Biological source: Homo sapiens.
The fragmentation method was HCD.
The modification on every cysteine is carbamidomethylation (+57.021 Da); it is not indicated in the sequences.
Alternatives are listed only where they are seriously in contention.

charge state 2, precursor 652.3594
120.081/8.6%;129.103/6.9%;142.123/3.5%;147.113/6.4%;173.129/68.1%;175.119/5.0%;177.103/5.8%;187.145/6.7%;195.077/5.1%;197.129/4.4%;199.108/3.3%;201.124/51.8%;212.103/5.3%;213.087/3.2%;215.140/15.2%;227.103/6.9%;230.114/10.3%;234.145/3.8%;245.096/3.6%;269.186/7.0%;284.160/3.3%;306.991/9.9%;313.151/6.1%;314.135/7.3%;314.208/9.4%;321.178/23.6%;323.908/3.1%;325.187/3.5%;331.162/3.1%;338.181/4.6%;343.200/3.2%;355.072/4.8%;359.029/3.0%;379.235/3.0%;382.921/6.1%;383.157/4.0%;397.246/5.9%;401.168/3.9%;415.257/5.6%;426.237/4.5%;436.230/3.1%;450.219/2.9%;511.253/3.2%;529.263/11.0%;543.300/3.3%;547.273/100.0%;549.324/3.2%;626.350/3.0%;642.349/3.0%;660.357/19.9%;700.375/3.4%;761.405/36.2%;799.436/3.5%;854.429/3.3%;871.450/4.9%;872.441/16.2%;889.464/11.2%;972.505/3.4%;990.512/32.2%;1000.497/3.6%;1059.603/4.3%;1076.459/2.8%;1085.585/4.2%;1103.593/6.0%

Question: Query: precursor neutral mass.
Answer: 1302.704 Da. Working: subtract the proton mass 1.00728 from the m/z, then multiply by 2.

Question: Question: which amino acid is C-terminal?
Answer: Lysine, K.

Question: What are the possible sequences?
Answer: SLLTQTLPESSK [99%]

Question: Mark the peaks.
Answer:
129.103 y1-H2O
147.113 y1
173.129 a2
187.145 internal LT-CO
197.129 internal LT-H2O
199.108 internal PE-CO
201.124 b2
212.103 internal TQ-H2O
215.140 internal LT
227.103 internal PE
230.114 internal TQ
234.145 y2
313.151 internal TQT-H2O
314.135 internal PES
314.208 b3
321.178 y3
325.187 internal LTQ-H2O
331.162 internal TQT
343.200 internal LTQ
397.246 b4-H2O
401.168 internal PESS
415.257 b4
436.230 y8-H2O²⁺
450.219 y4
529.263 y5-H2O
543.300 y10-H2O²⁺
547.273 y5
626.350 b6-H2O
642.349 y6-H2O
660.357 y6
761.405 y7
871.450 y8-H2O
872.441 y8-NH3
889.464 y8
972.505 y9-H2O
990.512 y9
1085.585 y10-H2O
1103.593 y10

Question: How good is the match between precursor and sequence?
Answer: Error in ppm: +0.9 (calculated m/z 652.3588).

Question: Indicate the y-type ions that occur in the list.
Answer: y1, y2, y3, y4, y5, y6, y7, y8, y9 and y10.